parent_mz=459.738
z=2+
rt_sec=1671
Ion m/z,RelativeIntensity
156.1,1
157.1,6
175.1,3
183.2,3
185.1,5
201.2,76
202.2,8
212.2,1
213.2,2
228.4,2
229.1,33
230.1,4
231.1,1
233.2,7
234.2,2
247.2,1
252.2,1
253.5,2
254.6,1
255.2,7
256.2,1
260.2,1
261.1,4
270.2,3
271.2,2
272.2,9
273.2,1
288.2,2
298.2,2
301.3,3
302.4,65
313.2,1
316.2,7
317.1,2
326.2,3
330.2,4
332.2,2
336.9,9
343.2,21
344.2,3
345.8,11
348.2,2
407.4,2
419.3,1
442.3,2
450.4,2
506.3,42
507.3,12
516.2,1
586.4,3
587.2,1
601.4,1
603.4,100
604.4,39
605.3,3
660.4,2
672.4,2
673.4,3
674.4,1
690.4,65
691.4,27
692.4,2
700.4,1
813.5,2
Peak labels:
157.1	y1-H2O
175.1	y1
201.2	a2
229.1	b2
255.2	y2-NH3
272.2	y2
298.2	b3-H2O
302.4	y5²⁺
316.2	b3
326.2	y3-NH3
336.9	y6-H2O²⁺
343.2	y3
345.8	y6²⁺
506.3	y4
507.3	y4+i
586.4	y5-NH3
587.2	y5-NH3+i
603.4	y5
604.4	y5+i
673.4	y6-NH3
674.4	y6-NH3+i
690.4	y6
691.4	y6+i
Sequence: DLSPYAPR - 99%
Elemental formula: C41H63N11O13
Theoretical neutral mass: 917.4607 Da
Matched intensity: 85%
Backbone bonds with an ion: 6 of 7
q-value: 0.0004
Neutral mass: 917.461 Da
Order not fixed by the main ion series: D1-L2

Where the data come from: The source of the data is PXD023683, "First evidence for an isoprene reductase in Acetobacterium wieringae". Experimental condition: organism: enrichment culture (Acetobacterium wieringae and Comamonas sp.); material: cells; medium: H2/bicarbonate minimal medium; treatment: no isoprene; time: 10 days. Digestion: trypsin. The instrument in this experiment was Orbitrap Fusion Lumos; ions were fragmented by HCD. Expect fragment mass errors of up to 0.5 m/z.